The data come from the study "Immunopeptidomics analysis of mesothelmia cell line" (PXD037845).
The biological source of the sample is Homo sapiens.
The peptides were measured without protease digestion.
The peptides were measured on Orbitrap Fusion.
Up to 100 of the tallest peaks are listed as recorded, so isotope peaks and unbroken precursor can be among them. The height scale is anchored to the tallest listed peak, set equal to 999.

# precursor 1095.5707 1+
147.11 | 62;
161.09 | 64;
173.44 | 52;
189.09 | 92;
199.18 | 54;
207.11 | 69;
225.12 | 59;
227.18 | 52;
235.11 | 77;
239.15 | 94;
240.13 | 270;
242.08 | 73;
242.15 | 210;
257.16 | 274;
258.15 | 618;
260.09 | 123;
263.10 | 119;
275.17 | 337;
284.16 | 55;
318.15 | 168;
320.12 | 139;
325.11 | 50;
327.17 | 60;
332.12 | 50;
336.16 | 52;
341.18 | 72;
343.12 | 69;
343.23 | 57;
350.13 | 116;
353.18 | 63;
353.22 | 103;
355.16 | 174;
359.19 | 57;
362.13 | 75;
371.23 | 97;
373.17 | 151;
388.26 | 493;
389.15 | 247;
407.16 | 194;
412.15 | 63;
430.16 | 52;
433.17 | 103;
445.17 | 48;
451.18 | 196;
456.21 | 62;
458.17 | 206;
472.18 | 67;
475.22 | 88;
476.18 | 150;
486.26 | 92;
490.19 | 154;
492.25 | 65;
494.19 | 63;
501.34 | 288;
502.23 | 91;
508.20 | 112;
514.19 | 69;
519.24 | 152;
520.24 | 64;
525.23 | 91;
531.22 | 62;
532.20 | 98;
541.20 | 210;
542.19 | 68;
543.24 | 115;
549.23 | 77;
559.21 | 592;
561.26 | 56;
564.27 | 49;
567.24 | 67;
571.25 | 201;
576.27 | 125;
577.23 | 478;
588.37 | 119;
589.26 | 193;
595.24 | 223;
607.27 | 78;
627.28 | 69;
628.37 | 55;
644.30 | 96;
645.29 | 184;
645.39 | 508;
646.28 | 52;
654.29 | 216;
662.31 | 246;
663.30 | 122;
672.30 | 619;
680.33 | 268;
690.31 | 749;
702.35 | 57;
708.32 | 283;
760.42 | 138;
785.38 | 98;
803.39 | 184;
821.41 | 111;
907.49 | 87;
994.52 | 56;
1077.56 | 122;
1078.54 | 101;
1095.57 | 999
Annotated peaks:
147.11  y1
275.17  y2
388.26  y3
501.34  y4
588.37  y5
645.39  y6
760.42  y7
907.49  y8
994.52  y9
189.09  b2
336.16  b3
451.18  b4
508.20  b5
595.24  b6
708.32  b7
821.41  b8
257.16  y2-18
628.37  y6-17
490.19  b5-18
577.23  b6-18
690.31  b7-18
803.39  b8-18
161.09  a2
567.24  a6
680.33  a7
1077.56  precursor-18
1078.54  precursor-17
1095.57  precursor
240.13  int(GSL-18)
242.08  int(DGS-18)
258.15  int(GSL)
260.09  int(DGS)
320.12  int(FDG)
332.12  int(SFD-18)
350.13  int(SFD)
371.23  int(GSLI)
373.17  int(DGSL)
407.16  int(SFDG)
Likeliest peptide: TSFDGSLIQK (confidence 99%)
Calculated monoisotopic mass: 1094.5608 Da | Mass error: +2.4 ppm | Matched intensity: 54% | Neutral mass: 1094.563 Da | Order not fixed by the main ion series: none